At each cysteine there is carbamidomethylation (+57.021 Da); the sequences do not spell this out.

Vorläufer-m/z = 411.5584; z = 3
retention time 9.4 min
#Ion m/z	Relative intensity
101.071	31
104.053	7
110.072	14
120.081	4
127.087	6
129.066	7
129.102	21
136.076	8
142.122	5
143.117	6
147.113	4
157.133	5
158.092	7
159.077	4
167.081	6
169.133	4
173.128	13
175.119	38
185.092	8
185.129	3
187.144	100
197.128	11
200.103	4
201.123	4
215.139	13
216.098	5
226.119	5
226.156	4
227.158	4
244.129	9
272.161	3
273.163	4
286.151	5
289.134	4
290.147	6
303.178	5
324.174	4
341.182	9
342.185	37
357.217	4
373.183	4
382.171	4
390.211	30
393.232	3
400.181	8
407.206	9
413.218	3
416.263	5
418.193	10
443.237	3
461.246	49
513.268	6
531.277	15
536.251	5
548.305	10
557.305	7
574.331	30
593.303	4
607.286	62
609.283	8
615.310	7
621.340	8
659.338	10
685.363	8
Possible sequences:
#1 KDSSLQIASQR - confident
PTMs: none
Calculated mass: 1231.6521 Da
Explained intensity: 38%
Bond coverage: 8 of 10
Order not shown by the fragments: K1-D2
What each peak is:
immonium Q 101.071
y1-NH3 158.092
y1 175.119
b2-H2O 226.119
b2 244.129
int(IAS) 272.161
y2-NH3 286.151
y2 303.178
y3-NH3 373.183
y3 390.211
b4-H2O 400.181
b4 418.193
y4-H2O 443.237
y4 461.246
b5-H2O 513.268
b5 531.277
y5-NH3 557.305
y5 574.331
b6 659.338
y6-NH3 685.363

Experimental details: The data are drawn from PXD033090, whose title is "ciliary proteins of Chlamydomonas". The sample originates from Chlamydomonas reinhardtii. Sample conditions: strain: 21gr (CC-1690, mt+); genotype: wild type; material: cilia. The protease used was trypsin. The instrument was Q Exactive HF, and the fragmentation method was HCD.